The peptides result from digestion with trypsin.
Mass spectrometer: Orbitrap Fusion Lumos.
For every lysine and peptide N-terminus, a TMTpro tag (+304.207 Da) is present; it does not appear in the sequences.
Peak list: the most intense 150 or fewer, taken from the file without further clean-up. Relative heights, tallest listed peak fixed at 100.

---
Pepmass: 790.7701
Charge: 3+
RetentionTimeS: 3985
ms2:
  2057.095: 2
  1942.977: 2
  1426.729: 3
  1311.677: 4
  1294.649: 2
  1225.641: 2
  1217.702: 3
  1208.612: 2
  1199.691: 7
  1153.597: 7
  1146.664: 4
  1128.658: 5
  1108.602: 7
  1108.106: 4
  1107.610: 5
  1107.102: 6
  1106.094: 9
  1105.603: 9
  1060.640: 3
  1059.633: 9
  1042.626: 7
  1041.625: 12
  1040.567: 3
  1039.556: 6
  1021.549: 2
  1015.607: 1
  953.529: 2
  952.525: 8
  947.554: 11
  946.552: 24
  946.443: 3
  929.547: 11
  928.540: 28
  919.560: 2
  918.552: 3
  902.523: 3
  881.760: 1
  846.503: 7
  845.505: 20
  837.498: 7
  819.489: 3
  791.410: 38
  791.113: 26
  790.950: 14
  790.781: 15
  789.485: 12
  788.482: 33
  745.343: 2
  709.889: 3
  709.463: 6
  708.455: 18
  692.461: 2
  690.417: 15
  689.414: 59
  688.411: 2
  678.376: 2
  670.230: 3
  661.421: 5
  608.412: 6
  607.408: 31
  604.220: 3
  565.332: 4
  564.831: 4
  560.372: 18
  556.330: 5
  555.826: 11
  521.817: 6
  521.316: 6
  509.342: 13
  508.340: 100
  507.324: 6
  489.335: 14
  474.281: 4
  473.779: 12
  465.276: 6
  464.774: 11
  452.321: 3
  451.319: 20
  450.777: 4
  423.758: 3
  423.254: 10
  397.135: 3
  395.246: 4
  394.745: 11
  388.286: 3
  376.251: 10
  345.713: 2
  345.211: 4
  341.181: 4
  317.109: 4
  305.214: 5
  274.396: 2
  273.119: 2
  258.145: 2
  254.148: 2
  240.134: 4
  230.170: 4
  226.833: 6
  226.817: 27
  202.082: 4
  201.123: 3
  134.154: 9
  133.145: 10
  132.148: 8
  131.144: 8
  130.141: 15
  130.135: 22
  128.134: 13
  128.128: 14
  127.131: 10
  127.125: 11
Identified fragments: 127.125 reporter, 127.131 reporter, 128.128 reporter, 128.134 reporter, 130.135 reporter, 130.141 reporter, 131.144 reporter, 132.148 reporter, 133.145 reporter, 134.154 reporter, 201.123 int IS, 202.082 int NS, 240.134 int VGT-H2O, 258.145 int VGT, 273.119 int SAN, 305.214 cleaved tag, 317.109 int NSD, 376.251 b1+, 451.319 y1+, 452.321 y1+ iso1, 489.335 b2+, 508.340 y2+, 509.342 y2+ iso1, 560.372 b3+, 607.408 y3+, 608.412 y3+ iso1, 661.421 a4+, 689.414 b4+, 690.417 b4+ iso1, 708.455 y4+, 709.463 y4+ iso1, 788.482 b5+, 789.485 b5+ iso1, 819.489 y5-H2O+, 837.498 y5+, 845.505 b6+, 846.503 b6+ iso1, 918.552 a7+, 919.560 a7+ iso1, 928.540 b7-H2O+, 929.547 b7-H2O+ iso1, 946.552 b7+, 947.554 b7+ iso1, 952.525 y6+, 953.529 y6+ iso1, 1021.549 y7-H2O+, 1039.556 y7+, 1040.567 y7+ iso1, 1041.625 b8-H2O+, 1042.626 b8-H2O+ iso1, 1059.633 b8+, 1060.640 b8+ iso1, 1128.658 b9-H2O+, 1146.664 b9+, 1153.597 y8+, 1199.691 b10-H2O+, 1217.702 b10+, 1294.649 y10-NH3+, 1311.677 y10+
Shortlist:
* AIAQ[Deamidated]VGTISANSDETVGK (firm)
PTMs: deamidation on Q4 | Molecular formula: C89[13C]14H174N22[15N]4O36 | Mass error: -2.1 ppm | Explained intensity: 68% | Order taken from the database: none